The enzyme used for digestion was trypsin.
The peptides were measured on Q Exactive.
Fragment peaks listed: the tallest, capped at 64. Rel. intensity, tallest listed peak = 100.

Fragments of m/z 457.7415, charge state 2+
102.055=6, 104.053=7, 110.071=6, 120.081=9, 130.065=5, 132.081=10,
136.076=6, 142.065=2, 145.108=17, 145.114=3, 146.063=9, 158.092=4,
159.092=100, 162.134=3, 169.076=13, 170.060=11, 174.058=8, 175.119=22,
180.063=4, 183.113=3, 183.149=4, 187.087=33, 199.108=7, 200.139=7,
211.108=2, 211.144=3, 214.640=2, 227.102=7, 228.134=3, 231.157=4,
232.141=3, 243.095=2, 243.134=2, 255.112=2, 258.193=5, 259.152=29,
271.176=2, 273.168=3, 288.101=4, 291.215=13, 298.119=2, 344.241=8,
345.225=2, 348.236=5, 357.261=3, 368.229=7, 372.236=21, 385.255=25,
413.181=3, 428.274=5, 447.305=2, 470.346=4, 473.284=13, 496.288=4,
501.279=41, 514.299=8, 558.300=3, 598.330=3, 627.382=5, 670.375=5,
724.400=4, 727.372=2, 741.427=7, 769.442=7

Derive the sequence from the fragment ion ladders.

Converting the precursor at m/z 457.7415 (2+) to neutral mass gives 913.468 Da.

In the y series, reading runs from the C-terminus and begins at water plus a proton (19.018):
y1 175.119: +156.101 = R
y3 385.255: +210.136 = a mass that would fit L/I + P
y4 514.299: +129.044 = E
y5 627.382: +113.083 = L/I
y6 741.427: +114.045 = N
Mass difference, last y ion to MH+: 173.05 = M with the terminal +42.01

b series | from N-terminus | start H+ (1.007):
b1 174.058: +173.051 = M with the terminal +42.01
b2 288.101: +114.043 = N

Reading, N- to C-terminus: [+42.0106]-MNLE{210.136}R (unresolved stretches are given as masses). L stands for leucine or isoleucine, which have the same mass.

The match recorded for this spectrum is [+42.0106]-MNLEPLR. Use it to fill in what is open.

- PL: calculated 210.137, observed 210.136
Peptide mass: 913.469 Da (calculated).

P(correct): 0.99
What each peak is:
immonium E: 102.055
immonium M: 104.053
a1: 146.063
y1-NH3: 158.092
b1: 174.058
y1: 175.119
y2-NH3: 271.176
b2: 288.101
y3-NH3: 368.229
y3: 385.255
y4-H2O: 496.288
y4: 514.299
y5: 627.382
y6-NH3: 724.400
y6: 741.427